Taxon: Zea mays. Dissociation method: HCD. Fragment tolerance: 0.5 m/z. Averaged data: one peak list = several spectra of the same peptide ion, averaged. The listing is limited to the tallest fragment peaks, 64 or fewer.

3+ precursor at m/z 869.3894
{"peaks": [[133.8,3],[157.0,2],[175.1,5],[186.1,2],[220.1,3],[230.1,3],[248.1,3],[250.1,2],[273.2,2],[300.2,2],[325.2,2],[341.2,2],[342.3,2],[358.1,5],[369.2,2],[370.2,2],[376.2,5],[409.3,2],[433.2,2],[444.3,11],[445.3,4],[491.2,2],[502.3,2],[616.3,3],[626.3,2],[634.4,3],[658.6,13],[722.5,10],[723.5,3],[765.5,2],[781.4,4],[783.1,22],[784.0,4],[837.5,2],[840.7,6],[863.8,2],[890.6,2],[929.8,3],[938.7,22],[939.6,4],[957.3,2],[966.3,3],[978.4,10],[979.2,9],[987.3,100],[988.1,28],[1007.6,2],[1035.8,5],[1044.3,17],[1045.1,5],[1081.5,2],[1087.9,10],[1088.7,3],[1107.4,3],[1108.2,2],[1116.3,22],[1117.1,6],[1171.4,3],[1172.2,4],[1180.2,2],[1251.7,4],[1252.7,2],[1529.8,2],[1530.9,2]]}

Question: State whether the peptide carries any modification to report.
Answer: Yes, namely carbamidomethylation on C1.

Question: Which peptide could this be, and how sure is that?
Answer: C[+57.0215]SQGSNPPVDNNVRDEDYDVVAR
Estimated confidence: 99%

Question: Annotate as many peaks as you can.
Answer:
y1+: 175.1
a2+: 220.1
b2-H2O+: 230.1
b2+: 248.1
b3-H2O+: 358.1
b3+: 376.2
b4+: 433.2
y4+: 444.3
y4+ M+1: 445.3
b5-H2O+: 502.3
b6-H2O+: 616.3
b6+: 634.4
y17+++: 658.6
y6+: 722.5
y6+ M+1: 723.5
y13++: 783.1
y14++: 840.7
y16++: 938.7
y8+: 966.3
y17-H2O++ or y17-NH3++: 978.4
y17++: 987.3
y18++: 1044.3
y9+: 1081.5
y19++: 1087.9
y20++: 1116.3
y21++: 1180.2